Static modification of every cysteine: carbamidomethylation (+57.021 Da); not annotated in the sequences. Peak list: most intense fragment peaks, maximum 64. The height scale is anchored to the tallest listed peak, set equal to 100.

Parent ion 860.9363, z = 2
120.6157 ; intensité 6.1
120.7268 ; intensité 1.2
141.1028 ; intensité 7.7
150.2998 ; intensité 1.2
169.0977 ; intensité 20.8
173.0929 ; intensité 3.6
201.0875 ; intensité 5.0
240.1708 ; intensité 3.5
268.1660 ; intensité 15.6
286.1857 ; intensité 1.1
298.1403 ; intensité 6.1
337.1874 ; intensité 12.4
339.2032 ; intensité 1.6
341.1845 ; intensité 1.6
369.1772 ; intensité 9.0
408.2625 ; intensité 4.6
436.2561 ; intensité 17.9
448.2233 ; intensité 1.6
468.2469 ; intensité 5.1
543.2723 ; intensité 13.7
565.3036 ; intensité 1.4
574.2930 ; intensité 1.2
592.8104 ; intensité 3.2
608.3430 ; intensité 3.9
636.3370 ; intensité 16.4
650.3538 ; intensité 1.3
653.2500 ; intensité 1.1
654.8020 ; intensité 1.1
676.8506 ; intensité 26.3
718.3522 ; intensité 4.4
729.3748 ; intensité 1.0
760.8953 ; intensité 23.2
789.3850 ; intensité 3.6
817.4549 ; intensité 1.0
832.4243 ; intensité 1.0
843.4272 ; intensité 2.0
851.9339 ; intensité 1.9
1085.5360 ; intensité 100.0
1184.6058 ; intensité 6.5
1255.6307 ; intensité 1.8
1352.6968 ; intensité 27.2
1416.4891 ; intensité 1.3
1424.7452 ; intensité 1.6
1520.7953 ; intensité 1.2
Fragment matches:
y(6) 574.2930
y(8) +GS 718.3522
y(9) +A 789.3850
y(12) +PQA 1085.5360
y(12)++ 543.2723
y(13) +V 1184.6058
y(13)++ 592.8104
y(14) +A 1255.6307
y(15) +P 1352.6968
y(15)++ 676.8506
y(17) +PA 1520.7953
y(17)++ 760.8953
b(2) +AE 201.0875
b(3) +P 298.1403
b(4) +A 369.1772
b(7) +PAV 636.3370
b(5)-H2O 448.2233
a(2) 173.0929
a(4) 341.1845
a(7) 608.3430
precursor-H2O++ 851.9339
int(PA-CO) 141.1028
int(PA) 169.0977
int(PAV) 268.1660
int(PAPA) 337.1874
int(APAV) 339.2032
int(PAPAV) 436.2561
Candidate: AEPAPAVPQAAGSGGPTSR
Estimated probability: 99%
PTMs: none | Molecular formula: C72H117N23O26 | Explained intensity: 90% | Backbone bonds with an ion: 9 of 18 | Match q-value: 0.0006 | Source protein: Solute carrier family 25 member 16 (Slc25a16, Q8C0K5) | Location: 13-31 | Protein's organism: Mus musculus | Neutral mass: 1719.858 Da | Cleavage: one end was not made by the enzyme | Stretches of unproven order: A1-E2, P8-A10, G12-S13, G14-R19

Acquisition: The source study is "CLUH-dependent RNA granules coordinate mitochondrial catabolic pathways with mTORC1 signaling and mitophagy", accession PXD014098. Organism(s): Mus musculus. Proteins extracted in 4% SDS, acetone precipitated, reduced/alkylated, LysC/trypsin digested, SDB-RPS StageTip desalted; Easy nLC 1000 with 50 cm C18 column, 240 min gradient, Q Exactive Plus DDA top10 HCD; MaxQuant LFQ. Experimental condition: material: primary hepatocytes; genotype: liver-specific Cluh knockout. Digest: trypsin. Dissociation method: HCD.